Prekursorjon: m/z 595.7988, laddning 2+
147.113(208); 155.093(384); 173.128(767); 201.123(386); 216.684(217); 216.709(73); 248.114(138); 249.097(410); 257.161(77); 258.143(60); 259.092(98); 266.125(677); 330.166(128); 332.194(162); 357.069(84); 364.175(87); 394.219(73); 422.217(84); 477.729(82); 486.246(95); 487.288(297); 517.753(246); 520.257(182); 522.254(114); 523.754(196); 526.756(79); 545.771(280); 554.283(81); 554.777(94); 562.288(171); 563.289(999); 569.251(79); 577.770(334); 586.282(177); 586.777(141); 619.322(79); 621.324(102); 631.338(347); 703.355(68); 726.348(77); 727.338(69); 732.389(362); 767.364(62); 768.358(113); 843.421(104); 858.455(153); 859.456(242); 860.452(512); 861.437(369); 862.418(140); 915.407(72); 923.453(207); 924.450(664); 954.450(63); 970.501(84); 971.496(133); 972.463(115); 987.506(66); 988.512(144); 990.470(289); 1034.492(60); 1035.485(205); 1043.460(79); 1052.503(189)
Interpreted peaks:
| m/z | ion |
|---|---|
| 147.113 | y1 |
| 487.288 | y5 |
| 631.338 | y7 |
| 732.389 | y8 |
| 861.437 | y9 |
| 990.470 | y10 |
| 201.123 | b2 |
| 330.166 | b3 |
| 843.421 | y9-H2O |
| 422.217 | y9-H2O²⁺ |
| 972.463 | y10-H2O |
| 173.128 | a2 |
Likeliest peptide: SLEETGSPATAK 99%
Explained intensity: 27%

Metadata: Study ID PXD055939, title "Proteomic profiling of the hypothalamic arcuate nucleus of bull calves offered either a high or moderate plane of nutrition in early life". The sample comes from Bos taurus. The sample: material: hypothalamic arcuate nucleus. Protease: trypsin. Instrument and fragmentation method: Q Exactive HF, HCD.